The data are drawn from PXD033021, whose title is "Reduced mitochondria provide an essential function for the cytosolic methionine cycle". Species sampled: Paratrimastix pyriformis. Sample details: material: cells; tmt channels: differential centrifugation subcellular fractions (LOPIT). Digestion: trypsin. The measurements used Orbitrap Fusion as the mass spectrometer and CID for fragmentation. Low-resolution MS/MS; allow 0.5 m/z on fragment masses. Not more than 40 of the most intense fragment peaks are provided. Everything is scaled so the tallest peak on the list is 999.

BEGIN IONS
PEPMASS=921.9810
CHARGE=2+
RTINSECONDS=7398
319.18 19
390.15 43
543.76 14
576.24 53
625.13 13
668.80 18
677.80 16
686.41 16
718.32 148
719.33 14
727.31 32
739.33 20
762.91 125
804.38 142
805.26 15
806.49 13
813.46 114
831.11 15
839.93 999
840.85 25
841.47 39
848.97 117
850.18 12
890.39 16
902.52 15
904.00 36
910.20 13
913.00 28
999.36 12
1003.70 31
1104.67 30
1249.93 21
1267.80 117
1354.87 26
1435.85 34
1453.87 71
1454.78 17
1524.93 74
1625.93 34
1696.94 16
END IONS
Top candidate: (tmt)-ELTIDTTTYSVATAQ (0.99)
Theoretical neutral mass: 1841.9461 Da
Precursor error: +0.7 ppm
Bond coverage: 8 of 14
Fragment matches: y3 at 319.18, y4 at 390.15, y6 at 576.24, y7 at 739.33, y8 at 839.93, y8+i at 840.85, parent-H2O(2+) at 913.00, b7 at 1003.70, b8 at 1104.67, b9-H2O at 1249.93, b9 at 1267.80, b10 at 1354.87, b11-H2O at 1435.85, b11 at 1453.87, b11+i at 1454.78, b12 at 1524.93, b13 at 1625.93, b14 at 1696.94